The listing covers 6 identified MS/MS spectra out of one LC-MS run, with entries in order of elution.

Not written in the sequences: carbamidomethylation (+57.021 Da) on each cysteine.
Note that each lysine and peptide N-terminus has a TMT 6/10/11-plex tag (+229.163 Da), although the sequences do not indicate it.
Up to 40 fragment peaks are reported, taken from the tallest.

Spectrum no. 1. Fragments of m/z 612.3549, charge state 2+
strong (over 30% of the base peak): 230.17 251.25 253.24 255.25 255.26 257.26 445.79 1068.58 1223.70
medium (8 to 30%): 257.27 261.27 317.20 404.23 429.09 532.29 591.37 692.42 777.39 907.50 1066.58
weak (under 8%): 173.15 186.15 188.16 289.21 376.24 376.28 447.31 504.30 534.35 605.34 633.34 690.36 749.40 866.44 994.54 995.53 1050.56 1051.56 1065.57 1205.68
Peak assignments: 230.17 = tag ion; 289.21 = a1+; 317.20 = b1+; 376.24 = a2+; 376.28 = y1+; 404.23 = b2+; 447.31 = y2+; 504.30 = a3+; 532.29 = b3+; 534.35 = y3+; 591.37 = y4+; 605.34 = a4+; 633.34 = b4+; 690.36 = b5+; 692.42 = y5+; 749.40 = a6+; 777.39 = b6+; 907.50 = y7+; 1223.70 = p+
Peptide: SSQTGSAK
P(correct): 99%
Runners-up: none in contention
Observed mass: 1222.695 Da | Stretches of unproven order: none

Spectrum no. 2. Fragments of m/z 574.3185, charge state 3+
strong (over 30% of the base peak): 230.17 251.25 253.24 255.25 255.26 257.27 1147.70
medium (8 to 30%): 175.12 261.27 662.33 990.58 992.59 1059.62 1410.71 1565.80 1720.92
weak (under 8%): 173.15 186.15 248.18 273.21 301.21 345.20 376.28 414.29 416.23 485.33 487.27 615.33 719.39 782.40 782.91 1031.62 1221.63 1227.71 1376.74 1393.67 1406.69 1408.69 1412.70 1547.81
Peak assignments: 175.12 = y1+; 230.17 = tag ion; 345.20 = b1+; 416.23 = b2+; 487.27 = b3+; 615.33 = b4+; 662.33 = y6+; 1031.62 = a6+; 1059.62 = b6+; 1227.71 = b8+; 1376.74 = y11+
Peptide: DAAQSKPAFGDR
P(correct): 90%
Runners-up: none in contention
Observed mass: 1719.934 Da | Stretches of unproven order: S5-K6, P7-A8, F9-D11

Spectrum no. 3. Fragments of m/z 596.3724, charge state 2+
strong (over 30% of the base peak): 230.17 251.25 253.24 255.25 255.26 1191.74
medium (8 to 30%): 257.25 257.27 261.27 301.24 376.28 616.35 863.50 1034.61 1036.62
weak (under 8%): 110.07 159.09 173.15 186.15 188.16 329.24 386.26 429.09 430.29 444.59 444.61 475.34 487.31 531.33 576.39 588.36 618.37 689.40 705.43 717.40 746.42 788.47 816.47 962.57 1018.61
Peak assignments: 230.17 = tag ion; 301.24 = a1+; 329.24 = b1+; 376.28 = y1+; 386.26 = b2+; 475.34 = y2+; 487.31 = b3+; 576.39 = y3+; 588.36 = a4+; 616.35 = b4+; 689.40 = a5+; 705.43 = y4+; 717.40 = b5+; 788.47 = y5-H2O+; 816.47 = b6+; 863.50 = y6+; 1191.74 = p+
Peptide: VGTETVK
P(correct): 90%
Runners-up: none in contention
Observed mass: 1190.730 Da | Stretches of unproven order: none

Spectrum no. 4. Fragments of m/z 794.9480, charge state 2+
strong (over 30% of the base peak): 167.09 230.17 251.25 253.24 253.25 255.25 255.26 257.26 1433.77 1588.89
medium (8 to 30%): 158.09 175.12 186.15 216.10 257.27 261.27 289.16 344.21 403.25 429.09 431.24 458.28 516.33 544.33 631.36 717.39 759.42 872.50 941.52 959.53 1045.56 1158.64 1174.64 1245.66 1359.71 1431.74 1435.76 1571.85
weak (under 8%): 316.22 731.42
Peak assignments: 158.09 = y1-NH3+; 175.12 = y1+; 230.17 = tag ion; 289.16 = y3+; 316.22 = a1+; 344.21 = b1+; 403.25 = a2+; 431.24 = b2+; 516.33 = a3+; 544.33 = b3+; 631.36 = b4+; 717.39 = y7+; 731.42 = a5+; 759.42 = b5+; 872.50 = b6+; 941.52 = b7-H2O+; 959.53 = b7+; 1045.56 = y10+; 1158.64 = y11+; 1588.89 = p+
Peptide: NSISQISVLEGGR
P(correct): 99%
Runners-up: none in contention
Observed mass: 1587.881 Da | Stretches of unproven order: V8-E10

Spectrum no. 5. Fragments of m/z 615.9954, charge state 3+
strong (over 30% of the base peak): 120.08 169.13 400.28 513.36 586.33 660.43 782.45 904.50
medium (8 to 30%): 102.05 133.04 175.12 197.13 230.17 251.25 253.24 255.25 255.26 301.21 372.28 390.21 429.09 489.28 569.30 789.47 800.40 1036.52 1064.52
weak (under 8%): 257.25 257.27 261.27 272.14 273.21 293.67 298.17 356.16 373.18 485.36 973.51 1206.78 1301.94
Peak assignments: 102.05 = Imm-E; 120.08 = Imm-F; 133.04 = Imm-C(cam); 169.13 = int PV-CO; 175.12 = y1+; 197.13 = int PV; 230.17 = tag ion; 272.14 = y2-NH3+; 273.21 = a1+; 293.67 = y5++; 298.17 = int PVT; 301.21 = b1+; 372.28 = a2+; 373.18 = y3-NH3+; 390.21 = y3+; 400.28 = b2+; 485.36 = a3+; 489.28 = y4+; 513.36 = b3+; 569.30 = y5-NH3+; 586.33 = y5+; 660.43 = b4+; 782.45 = y7+; 789.47 = b5+; 904.50 = b6+; 1064.52 = b7+
Peptide: AVIFEDCPVPVTNR
P(correct): 99%
Runners-up: none in contention
Observed mass: 1844.964 Da | Stretches of unproven order: P8-V9, T12-N13

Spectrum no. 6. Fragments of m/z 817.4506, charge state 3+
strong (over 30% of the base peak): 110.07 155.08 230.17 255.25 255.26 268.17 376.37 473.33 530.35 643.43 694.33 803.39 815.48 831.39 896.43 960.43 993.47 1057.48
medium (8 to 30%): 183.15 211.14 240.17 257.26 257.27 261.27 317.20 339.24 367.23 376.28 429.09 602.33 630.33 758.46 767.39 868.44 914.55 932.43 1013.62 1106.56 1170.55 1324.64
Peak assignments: 110.07 = Imm-H; 155.08 = int PG; 183.15 = int PL-CO; 211.14 = int PL; 230.17 = tag ion; 268.17 = int LPG; 317.20 = a1+; 367.23 = int PGIV; 376.28 = y1+; 473.33 = y2+; 530.35 = y3+; 630.33 = b4-CH4SO+; 643.43 = y4+; 694.33 = b4+; 758.46 = y5+; 767.39 = b5-CH4SO+; 803.39 = a5+; 815.48 = y6+; 831.39 = b5+; 896.43 = b6-CH4SO+; 914.55 = y7+; 932.43 = a6+; 960.43 = b6+; 1013.62 = y8+; 1057.48 = b7+; 1324.64 = b10+
Peptide: DM[Oxidation]TTHEPLPGIVVGDIGPK
P(correct): 99%
Runners-up: none in contention
Observed mass: 2449.330 Da | Stretches of unproven order: D1-T4, L8-G10

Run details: organism=Cyprinodon variegatus. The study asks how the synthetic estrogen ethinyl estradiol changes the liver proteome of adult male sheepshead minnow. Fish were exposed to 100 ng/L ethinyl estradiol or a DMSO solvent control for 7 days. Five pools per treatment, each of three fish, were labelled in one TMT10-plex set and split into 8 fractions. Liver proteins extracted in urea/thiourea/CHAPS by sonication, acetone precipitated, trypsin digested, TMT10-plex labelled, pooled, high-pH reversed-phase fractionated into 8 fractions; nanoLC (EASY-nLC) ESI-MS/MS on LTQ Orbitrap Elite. Conditions of this sample: run type: fraction series; material: liver; sex: male; TMT mix: 5 ethinyl estradiol 100 ng/L pools and 5 solvent control (DMSO) pools; time: 7 days exposure. The digest was prepared with trypsin. Spectra from LTQ Orbitrap Elite.